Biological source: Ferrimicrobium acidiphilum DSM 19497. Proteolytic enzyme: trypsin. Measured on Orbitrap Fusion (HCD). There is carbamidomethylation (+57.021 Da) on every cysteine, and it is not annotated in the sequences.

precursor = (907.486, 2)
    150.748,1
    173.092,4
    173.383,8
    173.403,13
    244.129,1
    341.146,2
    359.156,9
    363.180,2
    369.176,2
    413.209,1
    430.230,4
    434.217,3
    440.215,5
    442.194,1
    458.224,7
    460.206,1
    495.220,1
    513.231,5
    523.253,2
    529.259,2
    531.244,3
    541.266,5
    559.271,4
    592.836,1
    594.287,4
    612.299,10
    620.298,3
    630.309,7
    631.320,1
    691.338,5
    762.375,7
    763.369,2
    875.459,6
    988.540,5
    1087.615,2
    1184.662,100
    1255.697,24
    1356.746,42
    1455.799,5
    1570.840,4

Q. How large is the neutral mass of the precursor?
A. 1812.957 Da [(m/z − 1.00728) × 2].

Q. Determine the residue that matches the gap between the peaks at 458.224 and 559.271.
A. It works out to 101.047, which fits threonine (T) (residue mass 101.048).

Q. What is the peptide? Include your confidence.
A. TAADVTAPVLLAAWAMGR
Match confidence: very strong

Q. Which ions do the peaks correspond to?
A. b2 at 173.09; b3 at 244.13; b4-18 at 341.15; b4 at 359.16; y3 at 363.18; a5 at 430.23; y4 at 434.22; b5-18 at 440.22; b5 at 458.22; b6-18 at 541.27; b6 at 559.27; y11^2+ at 592.84; b7-18 at 612.30; y5 at 620.30; b7 at 630.31; y6 at 691.34; y7 at 762.38; y8 at 875.46; y9 at 988.54; y10 at 1087.62; y11 at 1184.66; y12 at 1255.70; y13 at 1356.75; y14 at 1455.80; y15 at 1570.84

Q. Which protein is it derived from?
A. Prolipoprotein diacylglyceryl transferase (lgt, A0A0D8FWM8), residues 117 to 134.